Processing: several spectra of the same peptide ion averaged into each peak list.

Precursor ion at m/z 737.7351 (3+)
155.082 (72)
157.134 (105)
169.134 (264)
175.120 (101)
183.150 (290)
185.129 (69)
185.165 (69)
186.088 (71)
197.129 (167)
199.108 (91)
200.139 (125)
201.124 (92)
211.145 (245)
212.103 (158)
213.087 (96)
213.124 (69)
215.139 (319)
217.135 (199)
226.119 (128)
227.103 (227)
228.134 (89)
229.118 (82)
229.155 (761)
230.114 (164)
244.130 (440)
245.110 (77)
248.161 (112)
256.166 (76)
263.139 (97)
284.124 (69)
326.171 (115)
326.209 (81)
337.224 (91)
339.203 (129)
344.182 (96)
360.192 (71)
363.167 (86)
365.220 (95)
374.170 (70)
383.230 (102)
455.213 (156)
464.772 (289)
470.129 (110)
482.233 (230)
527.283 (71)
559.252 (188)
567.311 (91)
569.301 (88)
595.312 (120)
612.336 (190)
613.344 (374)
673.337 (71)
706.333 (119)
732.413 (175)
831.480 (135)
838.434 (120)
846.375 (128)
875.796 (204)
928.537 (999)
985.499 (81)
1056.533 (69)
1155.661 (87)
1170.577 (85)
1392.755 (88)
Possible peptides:
  AALENLPEFANLPVEELITK - 99%
Monoisotopic mass: 2210.1835 Da
Cleavages seen: 10 of 19
Order not shown by the fragments: A1-L3, E4-L6, P7-E8, E15-I18, T19-K20
What each peak is: 229.155 = y4-NH3 2+, 248.161 = y2, 256.166 = b3, 326.171 = internal PVE, 374.170 = internal PEF, 455.213 = internal PVEE, 464.772 = y8 2+, 559.252 = internal PEFAN, 595.312 = b6-NH3, 612.336 = b6, 732.413 = y6, 831.480 = y7, 838.434 = b8, 928.537 = y8, 985.499 = b9, 1056.533 = b10, 1155.661 = y10, 1170.577 = b11

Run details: The sample under study is from Escherichia coli. MS/MS fragmentation: HCD.